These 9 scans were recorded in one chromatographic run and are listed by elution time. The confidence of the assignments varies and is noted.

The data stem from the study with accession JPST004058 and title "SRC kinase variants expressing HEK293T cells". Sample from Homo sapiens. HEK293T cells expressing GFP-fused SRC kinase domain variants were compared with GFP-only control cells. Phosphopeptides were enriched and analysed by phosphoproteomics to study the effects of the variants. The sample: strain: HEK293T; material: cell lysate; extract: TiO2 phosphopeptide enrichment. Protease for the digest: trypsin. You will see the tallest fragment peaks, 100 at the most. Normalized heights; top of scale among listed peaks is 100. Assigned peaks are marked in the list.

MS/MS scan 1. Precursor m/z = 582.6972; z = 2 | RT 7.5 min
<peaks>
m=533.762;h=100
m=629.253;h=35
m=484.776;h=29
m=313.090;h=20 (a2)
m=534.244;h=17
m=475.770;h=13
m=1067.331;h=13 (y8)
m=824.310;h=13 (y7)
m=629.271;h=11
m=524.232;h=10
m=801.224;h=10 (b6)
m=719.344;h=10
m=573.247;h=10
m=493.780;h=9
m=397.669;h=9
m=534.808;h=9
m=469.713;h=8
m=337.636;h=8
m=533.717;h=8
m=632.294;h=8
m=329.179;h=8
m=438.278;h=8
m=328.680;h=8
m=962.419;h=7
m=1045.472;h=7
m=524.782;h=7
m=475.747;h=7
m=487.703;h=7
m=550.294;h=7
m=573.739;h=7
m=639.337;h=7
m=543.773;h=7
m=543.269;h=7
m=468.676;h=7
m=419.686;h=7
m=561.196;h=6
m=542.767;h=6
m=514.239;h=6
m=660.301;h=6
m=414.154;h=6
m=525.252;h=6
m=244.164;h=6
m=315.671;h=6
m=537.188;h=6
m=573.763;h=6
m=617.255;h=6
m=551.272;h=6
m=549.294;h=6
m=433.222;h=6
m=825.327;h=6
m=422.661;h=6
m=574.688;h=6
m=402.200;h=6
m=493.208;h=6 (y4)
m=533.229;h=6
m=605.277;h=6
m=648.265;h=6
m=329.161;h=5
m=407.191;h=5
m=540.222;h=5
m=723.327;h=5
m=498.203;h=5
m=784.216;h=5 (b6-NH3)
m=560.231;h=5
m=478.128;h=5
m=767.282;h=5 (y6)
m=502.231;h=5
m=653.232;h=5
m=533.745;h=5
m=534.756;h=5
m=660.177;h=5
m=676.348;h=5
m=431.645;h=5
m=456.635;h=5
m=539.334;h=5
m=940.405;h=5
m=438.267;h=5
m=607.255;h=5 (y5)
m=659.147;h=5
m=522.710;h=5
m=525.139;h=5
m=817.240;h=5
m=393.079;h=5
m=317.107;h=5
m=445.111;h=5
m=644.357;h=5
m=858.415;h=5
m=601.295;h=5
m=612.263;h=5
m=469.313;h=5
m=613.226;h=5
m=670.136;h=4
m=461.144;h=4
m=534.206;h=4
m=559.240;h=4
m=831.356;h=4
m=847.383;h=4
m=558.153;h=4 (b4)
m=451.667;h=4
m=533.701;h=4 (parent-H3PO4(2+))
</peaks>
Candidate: PY[Phospho]GC[Carbamidomethyl]NEC[Carbamidomethyl]GK
Posterior probability: 85%
Alternative assignments: anything else (prob. 15%)
Backbone bonds with an ion: 6 of 8
Precursor neutral mass: 1163.380 Da

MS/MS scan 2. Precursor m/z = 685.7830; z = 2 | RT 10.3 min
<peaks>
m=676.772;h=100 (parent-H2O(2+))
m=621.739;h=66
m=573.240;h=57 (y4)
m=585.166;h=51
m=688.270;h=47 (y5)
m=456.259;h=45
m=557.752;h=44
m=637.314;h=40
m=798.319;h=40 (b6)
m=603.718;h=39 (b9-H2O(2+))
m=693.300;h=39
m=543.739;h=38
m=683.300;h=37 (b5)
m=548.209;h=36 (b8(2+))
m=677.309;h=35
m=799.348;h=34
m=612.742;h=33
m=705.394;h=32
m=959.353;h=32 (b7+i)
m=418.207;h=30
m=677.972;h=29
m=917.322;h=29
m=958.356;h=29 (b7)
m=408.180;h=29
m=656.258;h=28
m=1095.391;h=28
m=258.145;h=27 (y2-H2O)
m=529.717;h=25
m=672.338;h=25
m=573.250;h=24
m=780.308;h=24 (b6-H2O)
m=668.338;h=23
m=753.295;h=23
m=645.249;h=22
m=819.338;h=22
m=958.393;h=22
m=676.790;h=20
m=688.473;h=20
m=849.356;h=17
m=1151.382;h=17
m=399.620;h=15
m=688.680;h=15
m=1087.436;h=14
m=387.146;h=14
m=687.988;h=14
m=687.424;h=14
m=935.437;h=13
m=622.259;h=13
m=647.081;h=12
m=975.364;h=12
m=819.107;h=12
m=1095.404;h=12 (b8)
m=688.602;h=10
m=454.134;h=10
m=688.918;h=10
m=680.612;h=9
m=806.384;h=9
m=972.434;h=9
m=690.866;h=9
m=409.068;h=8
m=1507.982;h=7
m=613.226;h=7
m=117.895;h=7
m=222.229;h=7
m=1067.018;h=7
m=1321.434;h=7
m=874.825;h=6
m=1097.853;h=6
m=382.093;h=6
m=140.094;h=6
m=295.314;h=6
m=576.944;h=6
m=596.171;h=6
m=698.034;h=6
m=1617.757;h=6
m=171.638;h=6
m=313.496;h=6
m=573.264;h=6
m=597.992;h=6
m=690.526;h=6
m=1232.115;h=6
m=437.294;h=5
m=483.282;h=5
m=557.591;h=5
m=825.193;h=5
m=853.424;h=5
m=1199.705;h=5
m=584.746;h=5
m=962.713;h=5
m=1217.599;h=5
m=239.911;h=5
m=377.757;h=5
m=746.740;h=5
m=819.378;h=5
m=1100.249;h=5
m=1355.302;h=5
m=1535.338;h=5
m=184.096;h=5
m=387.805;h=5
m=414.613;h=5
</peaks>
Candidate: Y[Phospho]RPSVDC[Carbamidomethyl]HEK
Posterior probability: 30%
Alternative assignments: anything else (prob. 70%)
Precursor neutral mass: 1369.551 Da

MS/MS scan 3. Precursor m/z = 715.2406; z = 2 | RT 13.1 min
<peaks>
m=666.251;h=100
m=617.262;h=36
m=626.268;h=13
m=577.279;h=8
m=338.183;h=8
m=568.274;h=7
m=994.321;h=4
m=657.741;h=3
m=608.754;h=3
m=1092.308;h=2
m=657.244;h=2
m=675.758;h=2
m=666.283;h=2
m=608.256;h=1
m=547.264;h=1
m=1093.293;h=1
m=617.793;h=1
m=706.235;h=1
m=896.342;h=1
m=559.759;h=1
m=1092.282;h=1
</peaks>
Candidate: not identified
Precursor neutral mass: 1428.467 Da

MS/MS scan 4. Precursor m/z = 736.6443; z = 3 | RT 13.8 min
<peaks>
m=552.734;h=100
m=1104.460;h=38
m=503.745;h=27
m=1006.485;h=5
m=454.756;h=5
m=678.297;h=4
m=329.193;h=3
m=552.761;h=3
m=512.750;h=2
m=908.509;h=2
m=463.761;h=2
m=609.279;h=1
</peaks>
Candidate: no reliable match
Precursor neutral mass: 2206.911 Da

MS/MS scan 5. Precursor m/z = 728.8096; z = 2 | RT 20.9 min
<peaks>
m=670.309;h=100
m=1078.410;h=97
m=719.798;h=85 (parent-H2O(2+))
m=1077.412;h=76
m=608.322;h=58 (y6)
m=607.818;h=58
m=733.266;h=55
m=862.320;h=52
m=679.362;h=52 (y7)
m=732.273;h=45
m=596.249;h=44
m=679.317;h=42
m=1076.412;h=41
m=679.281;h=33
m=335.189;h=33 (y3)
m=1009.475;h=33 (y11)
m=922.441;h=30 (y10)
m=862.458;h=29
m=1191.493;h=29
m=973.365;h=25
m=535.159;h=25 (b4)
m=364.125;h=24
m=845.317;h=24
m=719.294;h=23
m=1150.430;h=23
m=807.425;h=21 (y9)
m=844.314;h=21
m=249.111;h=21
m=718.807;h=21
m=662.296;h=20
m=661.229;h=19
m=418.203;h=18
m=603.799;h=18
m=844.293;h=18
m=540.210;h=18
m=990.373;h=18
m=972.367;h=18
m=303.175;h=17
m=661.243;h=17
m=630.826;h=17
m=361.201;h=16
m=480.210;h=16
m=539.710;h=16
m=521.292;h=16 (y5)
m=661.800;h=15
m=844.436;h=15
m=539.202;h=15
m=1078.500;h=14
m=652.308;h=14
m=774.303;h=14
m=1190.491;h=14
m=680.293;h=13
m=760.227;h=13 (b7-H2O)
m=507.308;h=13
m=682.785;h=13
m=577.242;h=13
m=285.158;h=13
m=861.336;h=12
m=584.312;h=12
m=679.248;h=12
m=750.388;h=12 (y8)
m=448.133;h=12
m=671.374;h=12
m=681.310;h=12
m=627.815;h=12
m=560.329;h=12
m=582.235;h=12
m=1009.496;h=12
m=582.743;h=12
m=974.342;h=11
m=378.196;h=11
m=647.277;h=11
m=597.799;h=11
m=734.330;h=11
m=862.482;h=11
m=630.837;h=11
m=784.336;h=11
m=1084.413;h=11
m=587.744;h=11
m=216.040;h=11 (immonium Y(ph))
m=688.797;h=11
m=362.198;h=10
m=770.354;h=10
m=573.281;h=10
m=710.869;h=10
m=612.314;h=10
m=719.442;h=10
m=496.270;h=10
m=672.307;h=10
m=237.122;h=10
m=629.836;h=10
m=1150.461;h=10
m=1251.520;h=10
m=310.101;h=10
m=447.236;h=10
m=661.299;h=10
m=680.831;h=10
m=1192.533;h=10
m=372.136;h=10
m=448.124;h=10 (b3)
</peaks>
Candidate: GFY[Phospho]SN[Deamidated]GAASSVSTK
Posterior probability: 90%
Alternative assignments: n/a
Backbone bonds with an ion: 8 of 13
Precursor neutral mass: 1455.605 Da

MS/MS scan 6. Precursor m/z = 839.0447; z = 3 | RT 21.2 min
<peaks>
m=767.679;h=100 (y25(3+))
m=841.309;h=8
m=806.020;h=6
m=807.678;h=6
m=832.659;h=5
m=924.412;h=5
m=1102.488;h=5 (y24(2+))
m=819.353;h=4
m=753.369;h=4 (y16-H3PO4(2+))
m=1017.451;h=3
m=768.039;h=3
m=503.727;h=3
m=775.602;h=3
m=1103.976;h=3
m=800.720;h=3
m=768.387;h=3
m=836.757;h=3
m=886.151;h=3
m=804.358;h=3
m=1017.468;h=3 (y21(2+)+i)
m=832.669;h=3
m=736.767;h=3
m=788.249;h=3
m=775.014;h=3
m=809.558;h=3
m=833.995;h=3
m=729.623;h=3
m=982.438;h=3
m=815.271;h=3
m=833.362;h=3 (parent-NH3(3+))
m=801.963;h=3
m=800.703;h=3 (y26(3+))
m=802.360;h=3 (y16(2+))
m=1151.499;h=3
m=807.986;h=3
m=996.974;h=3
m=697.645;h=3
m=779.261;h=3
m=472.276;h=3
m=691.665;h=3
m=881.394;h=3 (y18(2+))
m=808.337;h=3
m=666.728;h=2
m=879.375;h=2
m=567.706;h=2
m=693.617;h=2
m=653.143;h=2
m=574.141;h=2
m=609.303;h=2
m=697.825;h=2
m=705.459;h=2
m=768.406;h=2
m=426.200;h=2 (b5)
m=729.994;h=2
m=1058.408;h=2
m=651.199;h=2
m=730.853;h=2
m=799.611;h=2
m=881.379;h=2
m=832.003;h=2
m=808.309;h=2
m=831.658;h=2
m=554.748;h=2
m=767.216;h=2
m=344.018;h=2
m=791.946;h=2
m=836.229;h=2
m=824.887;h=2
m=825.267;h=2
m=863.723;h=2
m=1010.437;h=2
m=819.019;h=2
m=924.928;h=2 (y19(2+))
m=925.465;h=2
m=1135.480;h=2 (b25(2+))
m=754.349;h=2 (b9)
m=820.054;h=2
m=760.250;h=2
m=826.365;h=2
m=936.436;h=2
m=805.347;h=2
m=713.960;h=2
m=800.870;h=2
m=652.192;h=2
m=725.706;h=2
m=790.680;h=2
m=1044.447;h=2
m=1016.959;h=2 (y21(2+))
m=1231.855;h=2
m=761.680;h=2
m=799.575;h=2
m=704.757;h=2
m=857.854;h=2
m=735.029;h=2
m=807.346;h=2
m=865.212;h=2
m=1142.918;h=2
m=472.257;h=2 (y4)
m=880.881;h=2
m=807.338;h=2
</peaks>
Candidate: DVPGGGPSSSAPAGAEADGPKAS[Phospho]PEAR
Posterior probability: 35%
Alternative assignments: anything else (prob. 65%)
Precursor neutral mass: 2514.112 Da

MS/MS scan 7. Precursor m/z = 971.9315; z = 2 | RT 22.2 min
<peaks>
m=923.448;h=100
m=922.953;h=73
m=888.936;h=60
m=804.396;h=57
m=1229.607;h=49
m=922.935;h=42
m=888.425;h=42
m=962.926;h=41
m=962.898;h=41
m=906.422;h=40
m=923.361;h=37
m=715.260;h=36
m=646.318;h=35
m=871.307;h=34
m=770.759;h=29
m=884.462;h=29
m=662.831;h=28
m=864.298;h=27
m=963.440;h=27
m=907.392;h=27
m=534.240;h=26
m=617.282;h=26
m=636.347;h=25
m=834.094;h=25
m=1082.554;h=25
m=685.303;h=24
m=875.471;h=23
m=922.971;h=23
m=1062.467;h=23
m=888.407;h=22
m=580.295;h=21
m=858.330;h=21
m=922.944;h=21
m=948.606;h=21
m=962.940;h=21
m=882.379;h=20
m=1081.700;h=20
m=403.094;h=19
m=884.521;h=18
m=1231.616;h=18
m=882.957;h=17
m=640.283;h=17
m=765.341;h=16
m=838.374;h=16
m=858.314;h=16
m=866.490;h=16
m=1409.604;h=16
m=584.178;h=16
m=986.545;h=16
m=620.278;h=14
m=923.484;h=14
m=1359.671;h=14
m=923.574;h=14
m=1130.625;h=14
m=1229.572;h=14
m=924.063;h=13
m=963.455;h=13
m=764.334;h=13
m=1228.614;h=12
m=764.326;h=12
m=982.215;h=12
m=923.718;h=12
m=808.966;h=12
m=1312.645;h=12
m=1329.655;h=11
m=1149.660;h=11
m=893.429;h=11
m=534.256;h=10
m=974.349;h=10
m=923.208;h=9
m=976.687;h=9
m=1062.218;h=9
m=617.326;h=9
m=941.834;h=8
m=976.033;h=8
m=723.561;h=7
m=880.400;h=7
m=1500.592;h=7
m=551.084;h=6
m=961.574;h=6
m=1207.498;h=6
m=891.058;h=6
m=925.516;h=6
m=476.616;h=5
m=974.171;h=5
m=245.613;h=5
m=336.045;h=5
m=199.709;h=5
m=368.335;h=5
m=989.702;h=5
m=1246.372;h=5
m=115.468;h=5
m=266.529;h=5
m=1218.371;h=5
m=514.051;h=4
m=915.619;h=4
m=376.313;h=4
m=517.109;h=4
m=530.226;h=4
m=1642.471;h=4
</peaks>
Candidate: no peptide assigned
Precursor neutral mass: 1941.848 Da

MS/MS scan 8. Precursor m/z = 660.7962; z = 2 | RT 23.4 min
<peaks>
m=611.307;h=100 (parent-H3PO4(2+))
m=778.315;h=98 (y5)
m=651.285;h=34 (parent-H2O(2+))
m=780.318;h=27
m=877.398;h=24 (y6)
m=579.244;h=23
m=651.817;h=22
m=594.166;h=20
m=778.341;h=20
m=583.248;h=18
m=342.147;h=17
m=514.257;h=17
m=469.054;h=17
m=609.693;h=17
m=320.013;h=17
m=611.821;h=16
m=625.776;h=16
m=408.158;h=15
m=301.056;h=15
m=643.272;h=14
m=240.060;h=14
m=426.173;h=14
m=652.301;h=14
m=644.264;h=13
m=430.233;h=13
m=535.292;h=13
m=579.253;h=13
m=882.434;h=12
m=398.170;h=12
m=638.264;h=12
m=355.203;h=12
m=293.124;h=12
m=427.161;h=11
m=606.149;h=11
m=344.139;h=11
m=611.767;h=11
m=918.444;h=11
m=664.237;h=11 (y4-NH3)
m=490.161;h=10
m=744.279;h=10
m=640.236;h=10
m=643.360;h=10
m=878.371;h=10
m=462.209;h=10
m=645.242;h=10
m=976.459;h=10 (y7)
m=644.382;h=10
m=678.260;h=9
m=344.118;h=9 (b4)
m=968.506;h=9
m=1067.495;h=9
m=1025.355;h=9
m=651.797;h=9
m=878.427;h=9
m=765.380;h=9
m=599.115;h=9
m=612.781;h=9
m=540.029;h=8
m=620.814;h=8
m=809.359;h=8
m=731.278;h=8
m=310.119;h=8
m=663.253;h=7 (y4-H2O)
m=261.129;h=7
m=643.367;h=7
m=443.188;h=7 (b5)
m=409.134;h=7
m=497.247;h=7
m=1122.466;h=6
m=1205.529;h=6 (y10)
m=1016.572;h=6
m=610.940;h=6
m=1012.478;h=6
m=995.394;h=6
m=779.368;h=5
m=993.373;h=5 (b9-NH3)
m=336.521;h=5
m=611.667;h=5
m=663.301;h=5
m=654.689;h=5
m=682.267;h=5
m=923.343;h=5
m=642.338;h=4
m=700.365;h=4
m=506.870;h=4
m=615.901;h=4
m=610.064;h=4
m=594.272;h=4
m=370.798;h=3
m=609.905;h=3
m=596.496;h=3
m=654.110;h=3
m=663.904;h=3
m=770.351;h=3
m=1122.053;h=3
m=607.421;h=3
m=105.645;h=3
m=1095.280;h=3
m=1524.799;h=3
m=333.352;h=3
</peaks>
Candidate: NGGDVVPQY[Phospho]YK with an M+1 precursor
Posterior probability: 25%
Alternative assignments: anything else (prob. 75%)
Precursor neutral mass: 1319.578 Da (M+1 peak)

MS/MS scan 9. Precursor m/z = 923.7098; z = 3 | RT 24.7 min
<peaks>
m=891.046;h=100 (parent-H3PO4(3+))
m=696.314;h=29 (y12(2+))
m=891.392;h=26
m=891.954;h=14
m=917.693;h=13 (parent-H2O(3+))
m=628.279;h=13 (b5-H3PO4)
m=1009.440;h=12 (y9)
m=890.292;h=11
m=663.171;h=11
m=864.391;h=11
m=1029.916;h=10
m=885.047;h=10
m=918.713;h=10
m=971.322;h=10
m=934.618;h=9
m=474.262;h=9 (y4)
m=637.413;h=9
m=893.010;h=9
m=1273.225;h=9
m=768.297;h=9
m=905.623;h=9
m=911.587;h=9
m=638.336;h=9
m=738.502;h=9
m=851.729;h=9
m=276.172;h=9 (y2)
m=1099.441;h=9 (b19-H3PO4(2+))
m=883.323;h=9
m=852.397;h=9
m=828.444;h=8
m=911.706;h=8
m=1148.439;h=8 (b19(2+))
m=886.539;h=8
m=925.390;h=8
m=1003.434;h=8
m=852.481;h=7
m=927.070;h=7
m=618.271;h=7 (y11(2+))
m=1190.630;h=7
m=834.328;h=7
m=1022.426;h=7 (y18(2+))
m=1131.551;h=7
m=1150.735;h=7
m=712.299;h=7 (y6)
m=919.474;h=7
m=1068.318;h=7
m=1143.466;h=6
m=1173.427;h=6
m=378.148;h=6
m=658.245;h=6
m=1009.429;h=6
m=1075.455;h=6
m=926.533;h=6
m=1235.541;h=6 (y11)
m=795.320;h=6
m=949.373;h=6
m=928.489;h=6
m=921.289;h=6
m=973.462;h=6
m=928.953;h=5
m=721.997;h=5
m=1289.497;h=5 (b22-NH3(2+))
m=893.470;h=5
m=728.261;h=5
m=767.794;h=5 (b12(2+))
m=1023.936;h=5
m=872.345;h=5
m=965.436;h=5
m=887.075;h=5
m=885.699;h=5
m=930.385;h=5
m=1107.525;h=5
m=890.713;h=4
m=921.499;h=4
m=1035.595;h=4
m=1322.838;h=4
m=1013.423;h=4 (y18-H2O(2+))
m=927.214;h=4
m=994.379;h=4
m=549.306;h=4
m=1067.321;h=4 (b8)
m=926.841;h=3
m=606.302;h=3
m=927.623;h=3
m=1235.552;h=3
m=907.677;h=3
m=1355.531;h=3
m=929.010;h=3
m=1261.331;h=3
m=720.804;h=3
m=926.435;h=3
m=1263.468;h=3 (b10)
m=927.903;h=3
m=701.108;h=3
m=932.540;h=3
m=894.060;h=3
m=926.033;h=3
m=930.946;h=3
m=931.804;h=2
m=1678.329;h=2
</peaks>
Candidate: TRS[Phospho]WDSSS[Phospho]PVDRPEPEAAS[Phospho]PTTR
Posterior probability: 20%
Alternative assignments: TRS[Phospho]WDS[Phospho]SSPVDRPEPEAAS[Phospho]PTTR (prob. 10%); TRS[Phospho]WDSS[Phospho]SPVDRPEPEAAS[Phospho]PTTR (prob. 10%); T[Phospho]RSWDSSS[Phospho]PVDRPEPEAAS[Phospho]PTTR (prob. 10%); anything else (prob. 50%)
Positional isomers that this scan does not fully resolve.
Precursor neutral mass: 2768.108 Da